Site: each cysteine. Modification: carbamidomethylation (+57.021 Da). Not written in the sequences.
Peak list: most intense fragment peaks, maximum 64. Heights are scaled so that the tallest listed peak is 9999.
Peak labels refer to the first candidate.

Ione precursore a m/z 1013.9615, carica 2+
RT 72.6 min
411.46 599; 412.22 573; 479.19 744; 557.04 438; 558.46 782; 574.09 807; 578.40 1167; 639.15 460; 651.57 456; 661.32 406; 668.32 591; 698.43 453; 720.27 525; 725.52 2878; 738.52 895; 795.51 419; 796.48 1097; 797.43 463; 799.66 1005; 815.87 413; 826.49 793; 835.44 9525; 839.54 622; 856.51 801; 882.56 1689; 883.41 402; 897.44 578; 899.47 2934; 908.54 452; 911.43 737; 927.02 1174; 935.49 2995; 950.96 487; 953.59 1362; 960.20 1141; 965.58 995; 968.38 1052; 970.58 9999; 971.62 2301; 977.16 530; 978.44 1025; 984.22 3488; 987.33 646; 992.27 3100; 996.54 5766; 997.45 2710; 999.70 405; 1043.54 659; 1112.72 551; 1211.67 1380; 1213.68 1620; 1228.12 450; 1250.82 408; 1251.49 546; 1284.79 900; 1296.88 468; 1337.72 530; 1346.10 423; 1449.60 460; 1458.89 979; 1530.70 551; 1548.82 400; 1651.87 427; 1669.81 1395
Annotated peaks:
835.44 y16^2
984.22 y9
935.49 y18^2
725.52 y7
1213.68 y11
1669.81 y16
578.40 y6
796.48 b8-H2O
1458.89 y14
1284.79 y12
479.19 y5
1043.54 b10
897.44 b9-H2O
1112.72 y10
1530.70 b14-H2O
639.15 b6-NH3
1449.60 b13
557.04 y10^2
1651.87 y16-H2O
1548.82 b14
Top hit: (carb)-NAEPNSSATQCVFVTSSGK
Assignment confidence: high, 85%
Monoisotopic mass: 2025.9062 Da
Error: +1.1 ppm
Explained intensity: 37%
Cleavages seen: 10 of 18
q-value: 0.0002
Species: Bacillus subtilis
Measured neutral mass: 2025.908 Da

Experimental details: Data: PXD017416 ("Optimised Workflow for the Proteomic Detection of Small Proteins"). The sample was sourced from Bacillus subtilis subsp. subtilis str. 168. Experimental condition: strain: 168 trp+; material: cells; extract: Lys-C digest; method: LTQ Orbitrap Elite, CID. Frag. method: CID. Fragment tolerance: 0.5 m/z.